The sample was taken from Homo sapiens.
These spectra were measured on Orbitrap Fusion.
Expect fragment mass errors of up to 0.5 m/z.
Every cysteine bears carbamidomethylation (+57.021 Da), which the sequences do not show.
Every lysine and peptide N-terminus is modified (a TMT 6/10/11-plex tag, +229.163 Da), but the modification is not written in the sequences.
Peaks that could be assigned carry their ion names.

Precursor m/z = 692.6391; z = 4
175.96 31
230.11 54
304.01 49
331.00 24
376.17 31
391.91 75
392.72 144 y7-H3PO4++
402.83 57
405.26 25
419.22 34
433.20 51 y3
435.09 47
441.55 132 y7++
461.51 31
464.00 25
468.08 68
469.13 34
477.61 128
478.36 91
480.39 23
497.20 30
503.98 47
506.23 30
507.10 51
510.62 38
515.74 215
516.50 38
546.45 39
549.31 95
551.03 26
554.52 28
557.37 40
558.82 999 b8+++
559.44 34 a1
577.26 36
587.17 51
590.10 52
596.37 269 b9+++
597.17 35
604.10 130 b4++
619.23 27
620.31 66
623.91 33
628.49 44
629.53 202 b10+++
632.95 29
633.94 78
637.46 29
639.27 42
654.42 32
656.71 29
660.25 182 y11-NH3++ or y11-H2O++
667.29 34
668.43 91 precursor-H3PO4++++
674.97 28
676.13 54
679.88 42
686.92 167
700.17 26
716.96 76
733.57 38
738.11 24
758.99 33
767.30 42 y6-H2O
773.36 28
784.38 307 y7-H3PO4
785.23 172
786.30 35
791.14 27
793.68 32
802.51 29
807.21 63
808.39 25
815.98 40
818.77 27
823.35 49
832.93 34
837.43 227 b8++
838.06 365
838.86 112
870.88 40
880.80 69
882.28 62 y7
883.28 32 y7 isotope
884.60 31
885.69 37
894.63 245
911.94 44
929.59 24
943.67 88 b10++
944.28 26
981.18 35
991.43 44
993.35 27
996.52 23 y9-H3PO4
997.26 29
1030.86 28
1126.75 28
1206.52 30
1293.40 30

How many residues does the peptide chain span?
A total of 17 residues.

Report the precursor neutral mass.
(m/z − 1.00728) × 4 = 2766.527 Da.

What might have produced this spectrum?
KYKVPQLEIVPNS[Phospho]AEER
Posterior probability: 0.99

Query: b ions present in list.
b4, b8, b9 and b10.